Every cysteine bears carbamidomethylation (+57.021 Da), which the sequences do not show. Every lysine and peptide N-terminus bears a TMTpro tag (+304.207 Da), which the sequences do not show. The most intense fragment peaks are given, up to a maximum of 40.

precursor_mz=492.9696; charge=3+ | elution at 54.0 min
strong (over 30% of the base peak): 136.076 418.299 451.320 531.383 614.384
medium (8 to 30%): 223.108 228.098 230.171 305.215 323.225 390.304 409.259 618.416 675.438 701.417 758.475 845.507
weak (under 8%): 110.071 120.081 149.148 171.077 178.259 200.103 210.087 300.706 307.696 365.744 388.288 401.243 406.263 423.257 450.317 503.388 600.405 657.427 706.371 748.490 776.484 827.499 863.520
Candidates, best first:
* LLTGSSYK (99%)
Molecular formula: C55[13C]14H115N11[15N]4O19 | Theoretical neutral mass: 1475.8845 Da | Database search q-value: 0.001 | From protein: CB1 cannabinoid receptor-interacting protein 1 (Cnrip1, Q5M8N0) | Position in protein: 40-47 | Residues whose order the peaks leave open: T3-S5
Fragment ions: 451.320 (y1); 418.299 (b1); 531.383 (b2); 136.076 (imm. Y); 614.384 (y2); 701.417 (y3); 305.215 (tag ion); 390.304 (a1); 758.475 (b5-18); 845.507 (b6-18); 776.484 (b5); 863.520 (b6); 748.490 (a5); 307.696 (y2^2); 503.388 (a2)

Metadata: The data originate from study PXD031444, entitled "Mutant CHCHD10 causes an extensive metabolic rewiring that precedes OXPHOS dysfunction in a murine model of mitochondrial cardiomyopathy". The sample was taken from Mus musculus. The protein sample was treated with trypsin for digestion. Instrument used: Orbitrap Fusion Lumos. Fragmentation used: HCD.